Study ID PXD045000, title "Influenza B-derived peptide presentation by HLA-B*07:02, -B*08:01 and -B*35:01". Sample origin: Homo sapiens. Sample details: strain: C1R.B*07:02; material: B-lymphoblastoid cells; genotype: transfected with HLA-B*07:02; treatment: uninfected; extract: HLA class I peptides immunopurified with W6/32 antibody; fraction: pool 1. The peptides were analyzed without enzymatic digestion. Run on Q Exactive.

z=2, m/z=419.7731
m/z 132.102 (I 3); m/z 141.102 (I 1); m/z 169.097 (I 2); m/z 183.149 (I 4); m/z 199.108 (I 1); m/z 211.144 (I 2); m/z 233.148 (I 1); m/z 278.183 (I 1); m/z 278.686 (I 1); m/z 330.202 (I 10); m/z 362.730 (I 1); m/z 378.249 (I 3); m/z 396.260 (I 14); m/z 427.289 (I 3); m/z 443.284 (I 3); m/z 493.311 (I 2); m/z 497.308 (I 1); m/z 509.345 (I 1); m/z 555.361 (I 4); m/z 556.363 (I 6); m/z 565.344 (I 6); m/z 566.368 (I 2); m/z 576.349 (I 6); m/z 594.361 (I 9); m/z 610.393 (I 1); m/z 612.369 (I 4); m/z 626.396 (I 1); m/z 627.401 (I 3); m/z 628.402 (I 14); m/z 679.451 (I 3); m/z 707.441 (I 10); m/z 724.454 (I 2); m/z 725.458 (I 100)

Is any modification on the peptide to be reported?
None to report.

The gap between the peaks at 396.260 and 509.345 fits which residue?
The step is 113.085; leucine or isoleucine (L/I) has residue mass 113.084 and matches it.

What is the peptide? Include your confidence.
LPGKLPTL 0.99

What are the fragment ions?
[(132.102, "y1"), (183.149, "a2"), (199.108, "int(PT)"), (211.144, "b2"), (233.148, "y2"), (330.202, "y3"), (378.249, "b4-H2O"), (396.260, "b4"), (443.284, "y4"), (493.311, "int(PGKLP)"), (509.345, "b5"), (594.361, "int(PGKLPT)"), (610.393, "y6-H2O"), (628.402, "y6"), (679.451, "a7"), (707.441, "b7"), (725.458, "y7")]

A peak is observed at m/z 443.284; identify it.
Peak at m/z 443.284, assigned y4: the last 4 residues (LPTL), charge 1+.

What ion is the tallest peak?
m/z 725.458: y7, the last 7 residues (PGKLPTL), charge 1+.

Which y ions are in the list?
y1, y2, y3, y4, y6 and y7.